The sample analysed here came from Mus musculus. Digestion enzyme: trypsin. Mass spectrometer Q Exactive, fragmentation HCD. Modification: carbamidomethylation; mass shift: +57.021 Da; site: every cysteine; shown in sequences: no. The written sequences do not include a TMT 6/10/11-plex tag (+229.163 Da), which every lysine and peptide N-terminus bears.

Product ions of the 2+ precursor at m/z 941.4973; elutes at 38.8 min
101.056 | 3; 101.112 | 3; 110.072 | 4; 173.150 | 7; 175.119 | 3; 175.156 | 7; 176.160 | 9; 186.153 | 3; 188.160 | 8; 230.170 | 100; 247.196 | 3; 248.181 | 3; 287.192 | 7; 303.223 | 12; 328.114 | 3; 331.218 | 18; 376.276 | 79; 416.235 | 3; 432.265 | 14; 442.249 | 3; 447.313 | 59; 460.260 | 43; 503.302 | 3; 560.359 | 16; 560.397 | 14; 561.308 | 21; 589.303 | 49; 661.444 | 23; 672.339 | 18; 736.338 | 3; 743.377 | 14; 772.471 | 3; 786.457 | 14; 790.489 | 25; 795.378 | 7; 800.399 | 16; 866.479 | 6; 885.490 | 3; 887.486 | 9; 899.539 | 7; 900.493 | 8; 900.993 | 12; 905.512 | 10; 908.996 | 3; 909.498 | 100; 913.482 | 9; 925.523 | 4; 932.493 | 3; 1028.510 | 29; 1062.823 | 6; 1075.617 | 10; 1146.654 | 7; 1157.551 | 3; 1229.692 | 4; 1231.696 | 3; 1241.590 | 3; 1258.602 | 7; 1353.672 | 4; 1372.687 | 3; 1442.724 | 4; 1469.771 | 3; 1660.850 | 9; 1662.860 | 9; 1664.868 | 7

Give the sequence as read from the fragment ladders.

Precursor record: m/z 941.4973 | charge 2+ | neutral mass 1880.980 Da.

y series, read from the C-terminus, starting from water plus a proton (19.018):
y1 376.276: +357.258 = K(+229.16)
y2 447.313: +71.037 = A
y3 560.397: +113.084 = L/I
y4 661.444: +101.047 = T
y5 790.489: +129.045 = E
y6 905.512: +115.023 = D
y8 1075.617: +170.105 = a gap consistent with A + V, or G + L/I
y9 1146.654: +71.037 = A
Between the last y ion and the whole peptide (MH+): 735.33 = a gap (residues unknown)

b series | from N-terminus | start H+ (1.007):
b1 331.218: +330.211 = T with the terminal +229.16
b2 460.260: +129.042 = E
b3 589.303: +129.043 = E
b4 736.338: +147.035 = M(+15.99)

That gives TEEM(+15.99)A[gap 170.105]DETLAK; these steps do not settle the rest. Leu and Ile weigh the same, so both are written L.

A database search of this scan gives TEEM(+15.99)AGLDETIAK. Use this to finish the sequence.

GL weighs 170.106, for the gap of 170.105.
The whole peptide comes to 1880.981 Da, against 1880.980 measured.

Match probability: 99%
Identified fragments: 376.276 -> y1, 447.313 -> y2, 560.397 -> y3, 661.444 -> y4, 790.489 -> y5, 905.512 -> y6, 1075.617 -> y8, 1146.654 -> y9, 331.218 -> b1, 460.260 -> b2, 589.303 -> b3, 736.338 -> b4, 772.471 -> y5-H2O, 1229.692 -> y10-CH4SO, 442.249 -> b2-H2O, 672.339 -> b4-CH4SO, 743.377 -> b5-CH4SO, 800.399 -> b6-CH4SO, 913.482 -> b7-CH4SO, 1028.510 -> b8-CH4SO, 1157.551 -> b9-CH4SO, 1258.602 -> b10-CH4SO, 1442.724 -> b12-CH4SO, 303.223 -> a1, 432.265 -> a2, 561.308 -> a3, 909.498 -> p-CH4SO²⁺, 932.493 -> p-H2O²⁺, 230.170 -> intact tag